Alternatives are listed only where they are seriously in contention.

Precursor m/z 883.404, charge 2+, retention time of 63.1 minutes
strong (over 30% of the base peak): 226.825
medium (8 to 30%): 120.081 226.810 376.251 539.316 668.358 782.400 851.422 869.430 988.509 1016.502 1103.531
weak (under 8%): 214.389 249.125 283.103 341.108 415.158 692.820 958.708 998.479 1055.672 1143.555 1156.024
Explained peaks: 249.125 = y2, 376.251 = b1, 539.316 = b2, 668.358 = b3, 782.400 = b4, 869.430 = b5, 1016.502 = b6, 1103.531 = b7, 851.422 = b5-18, 998.479 = b6-18, 988.509 = a6, 415.158 = internal GNQD, 120.081 = Imm-F
Peptide: (tmtpro)-AYENSFSGNQDVM (0.99)
Chemical formula: C69[13C]7H113N17[15N]2O27S
Matched intensity: 52%
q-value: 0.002
Neutral mass: 1764.793 Da
Termini: one end was not made by the enzyme

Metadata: The digest was prepared with trypsin. Measurements were performed with Orbitrap Fusion Lumos as the instrument.